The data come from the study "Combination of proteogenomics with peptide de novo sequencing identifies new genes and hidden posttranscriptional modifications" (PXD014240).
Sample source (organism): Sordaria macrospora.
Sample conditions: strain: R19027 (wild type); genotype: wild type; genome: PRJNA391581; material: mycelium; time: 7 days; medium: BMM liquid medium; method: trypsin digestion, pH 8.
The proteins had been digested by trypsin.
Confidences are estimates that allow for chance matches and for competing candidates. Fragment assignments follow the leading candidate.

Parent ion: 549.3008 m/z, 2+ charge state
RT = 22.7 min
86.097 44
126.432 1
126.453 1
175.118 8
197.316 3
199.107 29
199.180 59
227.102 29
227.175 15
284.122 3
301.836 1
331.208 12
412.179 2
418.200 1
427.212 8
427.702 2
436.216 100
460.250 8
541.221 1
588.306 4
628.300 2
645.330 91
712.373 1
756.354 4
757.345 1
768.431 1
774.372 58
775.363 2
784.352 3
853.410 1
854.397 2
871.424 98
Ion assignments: 86.097 imm(L/I) | 175.118 y1 | 199.107 int. PE-CO | 199.180 a2 | 227.102 int. PE | 227.175 b2 | 284.122 int. PEG | 331.208 y3 | 412.179 int. PEGQ | 427.212 y8-H2O^2 | 427.702 y8-NH3^2 | 436.216 y8^2 | 460.250 y4 | 541.221 int. PEGQE | 588.306 y5 | 628.300 y6-NH3 | 645.330 y6 | 756.354 y7-H2O | 757.345 y7-NH3 | 774.372 y7 | 853.410 y8-H2O | 854.397 y8-NH3 | 871.424 y8
Possible identities:
#1 LLPEGQEGVR 99%
PTMs: none
Chemical formula: C47H80N14O16
Theoretical neutral mass: 1096.5877 Da
Error: -0.6 ppm
Explained intensity: 97%
Backbone bonds with an ion: 7 of 9
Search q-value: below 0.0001
Measured neutral mass: 1096.587 Da
Order taken from the database: G8-V9